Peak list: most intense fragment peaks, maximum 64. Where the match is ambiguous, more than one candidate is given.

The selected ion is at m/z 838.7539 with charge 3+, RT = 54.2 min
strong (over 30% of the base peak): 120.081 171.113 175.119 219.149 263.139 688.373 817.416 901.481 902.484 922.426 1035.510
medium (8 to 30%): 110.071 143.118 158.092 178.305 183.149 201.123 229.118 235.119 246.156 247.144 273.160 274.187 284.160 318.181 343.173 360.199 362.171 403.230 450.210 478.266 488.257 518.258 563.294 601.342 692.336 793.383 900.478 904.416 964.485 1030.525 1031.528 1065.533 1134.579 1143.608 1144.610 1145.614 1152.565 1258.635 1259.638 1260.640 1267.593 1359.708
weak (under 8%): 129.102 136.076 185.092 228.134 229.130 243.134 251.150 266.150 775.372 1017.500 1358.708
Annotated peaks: y1 +R 175.12; y2 +A 246.16; y3 +N 360.20; y4 +Q 488.26; y5 +L 601.34; y6 +S 688.37; y7 +E 817.42; y8 +F 964.49; y9 +T 1065.53; y10 +S 1152.57; y11 +D 1267.59; b4 450.21; b5 +L 563.29; b6 +E 692.34; b7 +T 793.38; b8 +E 922.43; b9 +L 1035.51; b9++ 518.26; b10 +V 1134.58; y1-NH3 158.09; y2-NH3 229.13; y3-NH3 343.17; b7-H2O 775.37; b8-H2O 904.42; b9-H2O 1017.50; a2 171.11; internal SL 201.12; internal LD 229.12; internal LE 243.13; internal HL 251.15; Imm-H 110.07; Imm-F 120.08
Proposed sequence: TPNHLETELVLDSTFESLQNAR
Confidence in the match: confident
Chemical formula: C108H172N30O39; Theoretical neutral mass: 2513.2398 Da; Precursor mass error: +0.0 ppm; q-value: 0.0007

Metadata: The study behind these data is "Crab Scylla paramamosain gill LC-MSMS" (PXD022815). In terms of species, the sample is from Scylla paramamosain. Protein digestion was performed with trypsin. Instrument and fragmentation method: Orbitrap Fusion Lumos, HCD.